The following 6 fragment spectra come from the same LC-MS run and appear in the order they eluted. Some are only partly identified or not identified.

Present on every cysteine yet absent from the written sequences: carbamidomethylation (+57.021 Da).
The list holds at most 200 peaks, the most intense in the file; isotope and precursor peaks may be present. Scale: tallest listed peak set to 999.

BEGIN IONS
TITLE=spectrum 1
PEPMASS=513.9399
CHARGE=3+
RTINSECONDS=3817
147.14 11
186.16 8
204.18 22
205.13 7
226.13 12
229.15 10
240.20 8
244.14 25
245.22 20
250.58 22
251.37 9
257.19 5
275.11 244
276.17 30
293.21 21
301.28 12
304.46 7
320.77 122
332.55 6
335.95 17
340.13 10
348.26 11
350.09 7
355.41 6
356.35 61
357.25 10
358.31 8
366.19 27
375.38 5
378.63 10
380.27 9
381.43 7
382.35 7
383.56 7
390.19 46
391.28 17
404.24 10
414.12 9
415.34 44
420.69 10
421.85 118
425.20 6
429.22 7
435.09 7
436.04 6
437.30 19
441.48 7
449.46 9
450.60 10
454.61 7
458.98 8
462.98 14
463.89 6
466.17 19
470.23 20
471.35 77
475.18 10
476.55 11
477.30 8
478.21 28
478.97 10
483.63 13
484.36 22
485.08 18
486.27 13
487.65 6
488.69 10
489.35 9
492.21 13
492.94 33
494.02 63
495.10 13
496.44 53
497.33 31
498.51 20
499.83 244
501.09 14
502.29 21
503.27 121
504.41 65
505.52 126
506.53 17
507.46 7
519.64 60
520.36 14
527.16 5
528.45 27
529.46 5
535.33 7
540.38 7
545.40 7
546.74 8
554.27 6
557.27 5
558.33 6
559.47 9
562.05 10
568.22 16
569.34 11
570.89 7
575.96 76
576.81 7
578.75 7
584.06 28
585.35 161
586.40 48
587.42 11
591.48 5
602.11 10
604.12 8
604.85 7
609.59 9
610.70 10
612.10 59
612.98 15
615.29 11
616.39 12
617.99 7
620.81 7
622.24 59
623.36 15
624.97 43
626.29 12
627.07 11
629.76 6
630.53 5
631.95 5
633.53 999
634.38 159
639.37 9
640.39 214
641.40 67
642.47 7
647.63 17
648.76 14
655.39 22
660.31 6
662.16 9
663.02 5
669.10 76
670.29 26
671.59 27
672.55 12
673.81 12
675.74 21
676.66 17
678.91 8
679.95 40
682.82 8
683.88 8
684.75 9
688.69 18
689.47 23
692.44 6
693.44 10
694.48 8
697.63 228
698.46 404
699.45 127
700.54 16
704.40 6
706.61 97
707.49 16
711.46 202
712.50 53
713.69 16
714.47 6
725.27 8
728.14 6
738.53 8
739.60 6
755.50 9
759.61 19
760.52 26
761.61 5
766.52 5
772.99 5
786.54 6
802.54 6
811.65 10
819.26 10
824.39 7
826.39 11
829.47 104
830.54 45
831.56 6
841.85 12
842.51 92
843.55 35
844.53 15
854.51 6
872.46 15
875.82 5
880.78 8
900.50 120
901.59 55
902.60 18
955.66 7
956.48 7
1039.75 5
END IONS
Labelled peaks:
204.18 y2 +GK
275.11 y3 +A
390.19 y4 +D
503.27 y5 +I
640.39 y6 +H
320.77 y6++
711.46 y7 +A
356.35 y7++
842.51 y8 +M
421.85 y8++
478.21 y9++ +I
528.45 b4
585.35 b5 +G
293.21 b5++
829.47 b7 +IM
900.50 b8 +A
575.96 b10++ +HI
633.53 b11++ +D
669.10 b12++ +A
697.63 b13++ +G
698.46 b6 or y13++
391.28 y4 M+1
529.46 b4 M+1
586.40 b5 M+1
641.40 y6 M+1
712.50 y7 M+1
830.54 b7 M+1
843.55 y8 M+1
901.59 b8 M+1
Putative peptide: (carb)-TRNIGIMAHIDAGK
Estimated confidence: probable, 85%
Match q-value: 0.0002

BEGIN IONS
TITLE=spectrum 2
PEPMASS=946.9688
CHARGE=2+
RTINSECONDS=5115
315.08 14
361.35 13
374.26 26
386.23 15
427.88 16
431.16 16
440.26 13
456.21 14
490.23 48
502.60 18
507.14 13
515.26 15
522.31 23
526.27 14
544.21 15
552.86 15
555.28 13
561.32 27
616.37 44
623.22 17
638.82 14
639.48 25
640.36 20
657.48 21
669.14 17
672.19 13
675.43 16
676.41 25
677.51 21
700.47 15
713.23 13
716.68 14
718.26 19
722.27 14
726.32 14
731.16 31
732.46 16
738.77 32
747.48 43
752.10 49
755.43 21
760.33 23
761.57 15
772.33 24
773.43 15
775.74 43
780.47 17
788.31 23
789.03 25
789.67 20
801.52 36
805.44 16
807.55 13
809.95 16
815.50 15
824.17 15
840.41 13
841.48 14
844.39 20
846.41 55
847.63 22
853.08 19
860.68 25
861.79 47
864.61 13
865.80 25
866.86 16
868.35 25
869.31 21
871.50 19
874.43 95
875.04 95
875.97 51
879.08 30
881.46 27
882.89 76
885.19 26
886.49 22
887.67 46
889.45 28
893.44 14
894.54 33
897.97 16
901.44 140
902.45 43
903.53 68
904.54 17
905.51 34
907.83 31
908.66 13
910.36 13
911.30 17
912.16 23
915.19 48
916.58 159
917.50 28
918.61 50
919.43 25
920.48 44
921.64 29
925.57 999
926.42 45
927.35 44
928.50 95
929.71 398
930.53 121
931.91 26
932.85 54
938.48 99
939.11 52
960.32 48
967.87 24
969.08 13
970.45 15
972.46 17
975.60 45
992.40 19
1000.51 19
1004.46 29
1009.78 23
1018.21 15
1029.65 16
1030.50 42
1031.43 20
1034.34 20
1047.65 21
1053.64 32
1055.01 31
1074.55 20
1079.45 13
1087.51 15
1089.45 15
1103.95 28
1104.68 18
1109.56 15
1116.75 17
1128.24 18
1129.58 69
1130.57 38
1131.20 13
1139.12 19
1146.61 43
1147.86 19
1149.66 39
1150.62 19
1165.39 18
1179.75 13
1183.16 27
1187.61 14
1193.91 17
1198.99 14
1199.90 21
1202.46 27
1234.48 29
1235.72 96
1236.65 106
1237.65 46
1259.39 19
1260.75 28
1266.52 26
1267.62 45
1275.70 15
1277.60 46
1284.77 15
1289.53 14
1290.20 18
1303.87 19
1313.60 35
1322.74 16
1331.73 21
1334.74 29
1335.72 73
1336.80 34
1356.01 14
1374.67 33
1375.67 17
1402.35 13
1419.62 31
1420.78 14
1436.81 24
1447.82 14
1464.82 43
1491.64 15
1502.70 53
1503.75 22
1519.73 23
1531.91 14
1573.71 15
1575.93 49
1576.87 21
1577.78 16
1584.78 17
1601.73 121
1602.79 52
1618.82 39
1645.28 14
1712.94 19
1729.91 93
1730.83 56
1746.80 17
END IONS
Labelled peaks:
374.26 y3 +VKK
616.37 y5 +NQ
747.48 y6 +M
846.41 y7 +V
975.60 y8 +E
1436.81 y12
1146.61 b9
1277.60 b10 +M
1519.73 b12 +NQ
1618.82 b13 +V
772.33 b6-NH3
901.44 b7-NH3
1030.50 b8-NH3
1129.58 b9-NH3
1374.67 b11-NH3
1502.70 b12-NH3
1601.73 b13-NH3
1729.91 b14-NH3
773.43 b6-NH3 M+1
902.45 b7-NH3 M+1
1031.43 b8-NH3 M+1
1130.57 b9-NH3 M+1
1375.67 b11-NH3 M+1
1503.75 b12-NH3 M+1
1602.79 b13-NH3 M+1
1730.83 b14-NH3 M+1
Putative peptide: (carb)-RQENFAEEVMNQVKK
Estimated confidence: favoured, 75%

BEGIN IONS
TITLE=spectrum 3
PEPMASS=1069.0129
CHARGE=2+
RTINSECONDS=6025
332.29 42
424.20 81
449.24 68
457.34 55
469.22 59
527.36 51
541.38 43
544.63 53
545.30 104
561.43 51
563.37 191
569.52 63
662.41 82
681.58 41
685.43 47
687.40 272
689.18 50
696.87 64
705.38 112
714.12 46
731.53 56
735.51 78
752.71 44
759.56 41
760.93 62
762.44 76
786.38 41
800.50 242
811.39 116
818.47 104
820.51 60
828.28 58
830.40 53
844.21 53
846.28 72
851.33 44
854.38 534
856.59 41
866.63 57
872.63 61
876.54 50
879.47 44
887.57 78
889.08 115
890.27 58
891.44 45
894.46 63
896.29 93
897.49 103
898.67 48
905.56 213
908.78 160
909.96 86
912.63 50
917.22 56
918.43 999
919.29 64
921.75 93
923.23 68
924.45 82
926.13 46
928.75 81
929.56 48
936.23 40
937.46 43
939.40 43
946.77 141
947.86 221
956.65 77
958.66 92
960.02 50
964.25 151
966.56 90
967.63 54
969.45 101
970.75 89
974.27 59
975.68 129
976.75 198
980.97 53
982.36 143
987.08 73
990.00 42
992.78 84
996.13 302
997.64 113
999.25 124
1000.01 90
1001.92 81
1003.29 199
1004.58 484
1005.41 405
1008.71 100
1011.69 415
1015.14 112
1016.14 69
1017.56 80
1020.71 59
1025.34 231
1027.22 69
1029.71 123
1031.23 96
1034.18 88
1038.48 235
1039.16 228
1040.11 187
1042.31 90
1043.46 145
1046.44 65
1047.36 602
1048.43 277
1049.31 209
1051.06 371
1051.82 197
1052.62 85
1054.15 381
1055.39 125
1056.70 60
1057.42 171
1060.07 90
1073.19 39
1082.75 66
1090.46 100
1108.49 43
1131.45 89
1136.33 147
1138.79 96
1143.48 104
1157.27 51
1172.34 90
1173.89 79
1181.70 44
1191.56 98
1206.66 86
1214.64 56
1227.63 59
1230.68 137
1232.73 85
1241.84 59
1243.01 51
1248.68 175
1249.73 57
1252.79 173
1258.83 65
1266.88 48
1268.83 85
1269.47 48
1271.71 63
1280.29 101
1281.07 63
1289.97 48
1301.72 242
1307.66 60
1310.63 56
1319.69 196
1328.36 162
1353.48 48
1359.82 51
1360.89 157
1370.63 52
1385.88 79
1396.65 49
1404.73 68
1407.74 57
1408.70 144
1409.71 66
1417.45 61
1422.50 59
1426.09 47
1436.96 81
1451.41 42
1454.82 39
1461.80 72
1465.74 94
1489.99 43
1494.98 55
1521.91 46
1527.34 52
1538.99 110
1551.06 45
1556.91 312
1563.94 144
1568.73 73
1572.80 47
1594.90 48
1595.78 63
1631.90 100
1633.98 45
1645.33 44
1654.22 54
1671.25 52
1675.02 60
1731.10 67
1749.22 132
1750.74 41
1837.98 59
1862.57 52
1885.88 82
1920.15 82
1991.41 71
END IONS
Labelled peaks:
449.24 y4
563.37 y6 +GG
905.56 y10
976.75 y11 +A
1047.36 y12 +A
1191.56 y14 +GS
1248.68 y15 +G
1319.69 y16 +A
705.38 b6
818.47 b7 +I
1003.29 b10 +AGG
1090.46 b11 +S
1232.73 b13 +AA
1461.80 b16 +GAT
1631.90 b18 +IG
545.30 y6-H2O
887.57 y10-H2O
1230.68 y15-H2O
1301.72 y16-H2O
687.40 b6-H2O
800.50 b7-H2O
1143.48 b12-H2O
1214.64 b13-H2O
1271.71 b14-H2O
1556.91 b17-H2O
1885.88 b21-H2O
918.43 a9
1060.07 precursor-H2O++
1048.43 y12 M+1
1249.73 y15 M+1
Putative peptide: (carb)-DMVSQTIAGGSAAGATIGGTNSK
Estimated confidence: probable, 85%
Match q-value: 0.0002

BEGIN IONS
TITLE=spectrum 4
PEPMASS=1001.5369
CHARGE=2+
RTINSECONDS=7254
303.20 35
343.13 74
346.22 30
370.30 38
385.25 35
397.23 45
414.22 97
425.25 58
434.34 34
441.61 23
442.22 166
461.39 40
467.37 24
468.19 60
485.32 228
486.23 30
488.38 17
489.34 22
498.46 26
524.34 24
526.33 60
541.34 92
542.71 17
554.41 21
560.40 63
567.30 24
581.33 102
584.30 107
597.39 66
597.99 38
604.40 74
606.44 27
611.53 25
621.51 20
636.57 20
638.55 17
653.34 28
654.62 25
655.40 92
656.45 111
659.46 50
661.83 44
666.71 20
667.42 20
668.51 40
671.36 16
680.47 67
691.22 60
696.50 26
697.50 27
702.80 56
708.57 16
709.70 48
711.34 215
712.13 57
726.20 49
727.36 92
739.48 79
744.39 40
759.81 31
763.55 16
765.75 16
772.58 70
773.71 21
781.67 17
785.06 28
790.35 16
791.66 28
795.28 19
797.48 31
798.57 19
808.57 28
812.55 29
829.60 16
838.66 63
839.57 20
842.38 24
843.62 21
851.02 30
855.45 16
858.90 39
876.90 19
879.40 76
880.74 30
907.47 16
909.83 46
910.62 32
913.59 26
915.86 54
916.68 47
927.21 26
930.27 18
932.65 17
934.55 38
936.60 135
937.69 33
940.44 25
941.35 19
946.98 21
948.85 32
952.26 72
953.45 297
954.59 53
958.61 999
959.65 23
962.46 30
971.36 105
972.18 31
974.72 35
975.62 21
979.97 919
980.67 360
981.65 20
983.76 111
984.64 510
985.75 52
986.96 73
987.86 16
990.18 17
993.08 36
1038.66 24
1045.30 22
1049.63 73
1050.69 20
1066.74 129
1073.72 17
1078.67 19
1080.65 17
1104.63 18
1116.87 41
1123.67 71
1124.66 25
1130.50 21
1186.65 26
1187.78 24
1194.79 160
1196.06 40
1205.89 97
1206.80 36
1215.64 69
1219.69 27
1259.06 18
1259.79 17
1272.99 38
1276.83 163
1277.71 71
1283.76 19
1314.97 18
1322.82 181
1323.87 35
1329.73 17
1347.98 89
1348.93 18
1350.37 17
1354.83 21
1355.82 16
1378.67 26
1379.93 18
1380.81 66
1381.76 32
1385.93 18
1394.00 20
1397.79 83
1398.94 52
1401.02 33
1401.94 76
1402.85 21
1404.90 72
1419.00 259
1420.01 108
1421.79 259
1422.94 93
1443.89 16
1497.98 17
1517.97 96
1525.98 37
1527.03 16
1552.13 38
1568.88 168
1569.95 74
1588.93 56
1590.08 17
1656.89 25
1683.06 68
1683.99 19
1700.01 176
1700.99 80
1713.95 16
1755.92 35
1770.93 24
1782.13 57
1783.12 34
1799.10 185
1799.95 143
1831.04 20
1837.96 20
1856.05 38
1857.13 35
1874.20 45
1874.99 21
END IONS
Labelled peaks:
303.20 y3 +VGK
434.34 y4 +M
581.33 y5 +F
680.47 y6 +V
808.57 y7 +Q
936.60 y9 +GA
1205.89 y11 +RL
1276.83 y12 +A
1347.98 y13 +A
1419.00 y14 +A
1517.97 y15 +V
1588.93 y16 +A
414.22 b4
485.32 b5 +A
584.30 b6 +V
655.40 b7 +A
797.48 b9 +AA
953.45 b10 +R
1066.74 b11 +L
1123.67 b12 +G
1194.79 b13 +A
1322.82 b14 +Q
1421.79 b15 +V
1568.88 b16 +F
1700.01 b17 +M
1799.10 b18 +V
1856.05 b19 +G
397.23 b4-NH3
467.37 b5-H2O
468.19 b5-NH3
567.30 b6-NH3
1404.90 b15-NH3
1837.96 b19-H2O
486.23 b5 M+1
798.57 b9 M+1
937.69 y9 M+1
954.59 b10 M+1
1124.66 b12 M+1
1206.80 y11 M+1
1277.71 y12 M+1
1323.87 b14 M+1
1348.93 y13 M+1
1420.01 y14 M+1
1422.94 b15 M+1
1569.95 b16 M+1
1590.08 y16 M+1
1700.99 b17 M+1
1799.95 b18 M+1
1857.13 b19 M+1
Putative peptide: (carb)-GANQAVAAARLGAQVFMVGK
Estimated confidence: favoured, 80%

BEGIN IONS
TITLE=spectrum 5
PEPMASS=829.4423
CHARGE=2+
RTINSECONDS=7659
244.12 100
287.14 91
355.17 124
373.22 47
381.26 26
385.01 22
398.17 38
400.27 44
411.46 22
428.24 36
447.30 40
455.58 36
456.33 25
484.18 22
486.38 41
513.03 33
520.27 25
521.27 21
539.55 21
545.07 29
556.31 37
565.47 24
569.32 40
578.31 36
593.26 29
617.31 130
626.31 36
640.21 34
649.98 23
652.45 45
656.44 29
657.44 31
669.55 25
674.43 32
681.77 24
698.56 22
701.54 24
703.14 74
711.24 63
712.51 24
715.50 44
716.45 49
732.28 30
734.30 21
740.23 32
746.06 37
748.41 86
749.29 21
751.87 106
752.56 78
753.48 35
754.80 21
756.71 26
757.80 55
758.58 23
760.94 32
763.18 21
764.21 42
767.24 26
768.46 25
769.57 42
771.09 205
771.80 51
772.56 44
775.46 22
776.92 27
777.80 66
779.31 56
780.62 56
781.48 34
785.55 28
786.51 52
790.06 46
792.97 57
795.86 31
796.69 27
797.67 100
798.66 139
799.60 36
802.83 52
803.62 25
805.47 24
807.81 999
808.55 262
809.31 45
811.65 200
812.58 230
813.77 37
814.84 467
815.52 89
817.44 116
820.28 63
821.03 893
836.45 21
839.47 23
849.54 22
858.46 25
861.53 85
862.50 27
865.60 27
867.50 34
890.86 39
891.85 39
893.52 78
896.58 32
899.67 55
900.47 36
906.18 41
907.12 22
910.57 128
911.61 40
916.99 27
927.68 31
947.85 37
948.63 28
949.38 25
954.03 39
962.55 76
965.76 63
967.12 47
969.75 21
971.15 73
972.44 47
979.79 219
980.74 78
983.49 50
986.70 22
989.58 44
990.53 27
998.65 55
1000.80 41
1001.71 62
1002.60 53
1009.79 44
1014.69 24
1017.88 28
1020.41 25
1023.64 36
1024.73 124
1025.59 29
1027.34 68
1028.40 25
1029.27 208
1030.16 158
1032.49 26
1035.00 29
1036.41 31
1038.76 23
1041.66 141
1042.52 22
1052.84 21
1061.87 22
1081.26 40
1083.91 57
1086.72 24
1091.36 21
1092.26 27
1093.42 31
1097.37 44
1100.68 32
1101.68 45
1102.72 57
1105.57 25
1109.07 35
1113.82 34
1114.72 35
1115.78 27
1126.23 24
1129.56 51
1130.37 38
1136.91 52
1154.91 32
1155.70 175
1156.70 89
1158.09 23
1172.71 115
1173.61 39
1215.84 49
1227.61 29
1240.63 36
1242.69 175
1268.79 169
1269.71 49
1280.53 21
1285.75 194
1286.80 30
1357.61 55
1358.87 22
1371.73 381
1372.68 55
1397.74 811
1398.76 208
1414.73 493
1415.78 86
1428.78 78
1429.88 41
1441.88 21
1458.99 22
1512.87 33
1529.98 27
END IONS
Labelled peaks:
244.12 y2 +PK
373.22 y3 +E
486.38 y4 +I
617.31 y5 +M
748.41 y6 +M
861.53 y7 +L
989.58 y8 +Q
1102.72 y9 +L
556.31 b4
910.57 b7 +LQL
1041.66 b8 +M
1172.71 b9 +M
1285.75 b10 +I
1414.73 b11 +E
355.17 y3-H2O
652.45 b5-NH3
893.52 b7-NH3
1155.70 b9-NH3
1268.79 b10-NH3
1397.74 b11-NH3
749.29 y6 M+1
862.50 y7 M+1
911.61 b7 M+1
990.53 y8 M+1
1042.52 b8 M+1
1156.70 b9-NH3 M+1
1173.61 b9 M+1
1269.71 b10-NH3 M+1
1286.80 b10 M+1
1398.76 b11-NH3 M+1
1415.78 b11 M+1
Putative peptide: (carb)-RNEILQLMMIEPK
Estimated confidence: uncertain, 45%

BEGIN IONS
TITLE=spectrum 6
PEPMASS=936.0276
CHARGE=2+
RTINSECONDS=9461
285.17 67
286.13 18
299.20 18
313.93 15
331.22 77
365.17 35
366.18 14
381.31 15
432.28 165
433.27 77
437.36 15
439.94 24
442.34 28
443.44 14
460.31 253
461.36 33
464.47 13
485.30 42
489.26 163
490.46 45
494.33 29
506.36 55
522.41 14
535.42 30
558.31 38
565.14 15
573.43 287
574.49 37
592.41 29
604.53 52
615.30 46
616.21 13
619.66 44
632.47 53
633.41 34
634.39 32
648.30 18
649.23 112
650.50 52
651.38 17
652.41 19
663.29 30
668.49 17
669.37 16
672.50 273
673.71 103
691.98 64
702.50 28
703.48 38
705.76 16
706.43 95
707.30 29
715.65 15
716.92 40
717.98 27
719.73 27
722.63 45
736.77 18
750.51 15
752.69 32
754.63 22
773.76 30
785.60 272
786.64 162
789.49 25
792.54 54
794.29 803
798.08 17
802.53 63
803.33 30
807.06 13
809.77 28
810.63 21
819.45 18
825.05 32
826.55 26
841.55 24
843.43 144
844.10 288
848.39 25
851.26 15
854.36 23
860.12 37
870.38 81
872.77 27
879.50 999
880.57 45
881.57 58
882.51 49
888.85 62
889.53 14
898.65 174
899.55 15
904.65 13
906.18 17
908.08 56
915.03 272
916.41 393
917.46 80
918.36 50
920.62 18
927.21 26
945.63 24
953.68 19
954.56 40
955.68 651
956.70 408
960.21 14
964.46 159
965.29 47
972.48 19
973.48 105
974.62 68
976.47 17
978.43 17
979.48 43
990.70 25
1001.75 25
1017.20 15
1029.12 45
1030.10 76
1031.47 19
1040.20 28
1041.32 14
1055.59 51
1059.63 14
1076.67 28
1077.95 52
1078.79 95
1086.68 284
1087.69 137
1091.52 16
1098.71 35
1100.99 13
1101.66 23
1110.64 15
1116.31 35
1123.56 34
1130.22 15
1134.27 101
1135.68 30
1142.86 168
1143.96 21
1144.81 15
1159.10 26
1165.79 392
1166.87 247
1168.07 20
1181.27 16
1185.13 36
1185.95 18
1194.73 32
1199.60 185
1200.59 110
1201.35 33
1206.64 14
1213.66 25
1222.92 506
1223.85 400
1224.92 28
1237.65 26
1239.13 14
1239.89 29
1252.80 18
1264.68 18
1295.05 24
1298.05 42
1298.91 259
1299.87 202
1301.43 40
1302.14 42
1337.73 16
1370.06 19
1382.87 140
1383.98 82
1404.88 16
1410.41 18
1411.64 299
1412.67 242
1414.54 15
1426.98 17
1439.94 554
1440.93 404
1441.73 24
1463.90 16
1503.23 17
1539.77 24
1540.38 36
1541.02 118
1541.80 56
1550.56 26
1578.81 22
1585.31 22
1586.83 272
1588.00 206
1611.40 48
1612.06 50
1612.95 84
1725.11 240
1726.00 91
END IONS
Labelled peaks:
331.22 y3 +ALK
460.31 y4 +E
573.43 y5 +I
672.50 y6 +V
785.60 y7 +L
898.65 y8 +L
955.68 y9 +G
1165.79 y11 +PI
1222.92 y12 +G
1382.87 y13 +C
1439.94 y14 +G
1586.83 y15 +F
794.29 y15++
843.43 y16++ +V
879.50 y17++ +A
285.17 b3 +(carb)-AAV
432.28 b4 +F
489.26 b5 +G
649.23 b6 +C
706.43 b7 +G
916.41 b9 +PI
973.48 b10 +G
1086.68 b11 +L
1199.60 b12 +L
1298.91 b13 +V
1411.64 b14 +I
1541.02 b15 +E
1612.06 b16 +A
1725.11 b17 +L
442.34 y4-H2O
490.46 b5 M+1
574.49 y5 M+1
707.30 b7 M+1
786.64 y7 M+1
899.55 y8 M+1
917.46 b9 M+1
956.70 y9 M+1
974.62 b10 M+1
1087.69 b11 M+1
1166.87 y11 M+1
1200.59 b12 M+1
1223.85 y12 M+1
1299.87 b13 M+1
1383.98 y13 M+1
1412.67 b14 M+1
1440.93 y14 M+1
1588.00 y15 M+1
1726.00 b17 M+1
Putative peptide: (carb)-AAVFGCGPIGLLVIEALK
Estimated confidence: probable, 90%
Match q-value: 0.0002

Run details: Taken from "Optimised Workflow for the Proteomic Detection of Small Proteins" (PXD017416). In terms of species, the sample is from Bacillus subtilis subsp. subtilis str. 168. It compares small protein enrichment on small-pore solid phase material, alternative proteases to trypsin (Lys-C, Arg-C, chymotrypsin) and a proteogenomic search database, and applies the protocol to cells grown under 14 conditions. Conditions of this sample: strain: 168 trp+; material: cells; extract: Lys-C digest; method: LTQ Orbitrap Elite, CID. The protein sample was treated with trypsin for digestion. Fragmentation was carried out by CID. Fragment masses are of low resolution, good to about 0.5 m/z.